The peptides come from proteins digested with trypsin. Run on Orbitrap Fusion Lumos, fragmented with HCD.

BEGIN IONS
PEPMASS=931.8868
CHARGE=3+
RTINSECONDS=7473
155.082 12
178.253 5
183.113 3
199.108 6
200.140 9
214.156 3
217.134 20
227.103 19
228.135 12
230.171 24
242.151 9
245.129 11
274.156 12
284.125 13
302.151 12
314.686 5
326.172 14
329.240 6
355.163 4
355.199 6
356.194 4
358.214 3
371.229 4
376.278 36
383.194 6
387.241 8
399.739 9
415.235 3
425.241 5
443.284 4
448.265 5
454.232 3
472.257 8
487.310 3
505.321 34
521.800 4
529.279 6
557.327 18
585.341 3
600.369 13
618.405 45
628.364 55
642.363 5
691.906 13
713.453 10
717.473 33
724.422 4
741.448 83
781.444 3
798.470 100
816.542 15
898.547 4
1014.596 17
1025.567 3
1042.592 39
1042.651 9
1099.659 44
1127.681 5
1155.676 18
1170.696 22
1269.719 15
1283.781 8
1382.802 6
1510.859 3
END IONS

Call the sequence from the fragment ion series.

A neutral mass of 2792.639 Da follows from the precursor at m/z 931.8868 with charge 3+.

Here is the y series, read from the C-terminus and starting from water plus a proton (19.018):
y1 376.278: +357.260 = K(+229.16)
y2 505.321: +129.043 = E
y3 618.405: +113.084 = L/I
y4 717.473: +99.068 = V
y5 816.542: +99.069 = V
y(n) 1099.659: +283.117 = tentatively P + W, order unknown
y(n) 1170.696: +71.037 = A
y(n) 1283.781: +113.085 = L/I
Delta (MH+ - last y): 1509.86 = an unread stretch

Reading from the N-terminal end, the b series starts at a proton (1.007):
b1 329.240: +328.233 = V with the terminal +229.16
b2 443.284: +114.044 = N
b3 557.327: +114.043 = N
b4 628.364: +71.037 = A
b5 741.448: +113.084 = L/I
b6 798.470: +57.022 = G
b8 1042.592: +244.122 = tentatively F + P, or L/I + M, order unknown
b9 1155.676: +113.084 = L/I
b10 1269.719: +114.043 = N
b11 1382.802: +113.083 = L/I
b12 1510.859: +128.057 = Q

That gives (+229.16)-VNNALG<244.122>LNLQLA<283.117>VVLEK(+229.16); these steps do not settle the rest. Any L could be I.

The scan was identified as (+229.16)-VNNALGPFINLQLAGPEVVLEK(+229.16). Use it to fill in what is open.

PF weighs 244.121, for the gap of 244.122.
GPE weighs 283.117, for the gap of 283.117.
Whole peptide: calculated 2792.621 Da, measured 2792.639.

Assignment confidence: firm
Peak identities: 155.08 GP internal | 199.11 PE-28 internal | 200.14 IN-28 internal | 214.16 LQ-28 internal | 217.13 PF-28 internal | 227.10 PE internal | 228.14 IN internal | 230.17 cleaved tag | 242.15 LQ internal | 245.13 PF internal | 284.13 GPE internal | 302.15 GPF internal | 326.17 PEV internal | 329.24 b1 | 355.16 AGPE internal | 356.19 NLQ internal | 358.21 PFI internal | 376.28 y1 | 383.19 GPEV internal | 415.24 LGPF internal | 425.24 PEVV internal | 443.28 b2 | 472.26 PFIN internal | 487.31 y2-18 | 505.32 y2 | 557.33 b3 | 585.34 PFINL internal | 600.37 a4 | 618.41 y3 | 628.36 b4 | 713.45 a5 | 717.47 y4 | 724.42 b5-17 | 741.45 b5 | 781.44 b6-17 | 798.47 b6 | 816.54 y5 | 1014.60 a8 | 1025.57 b8-17 | 1042.59 b8 | 1099.66 y8 | 1127.68 a9 | 1155.68 b9 | 1170.70 y9 | 1269.72 b10 | 1283.78 y10 | 1382.80 b11 | 1510.86 b12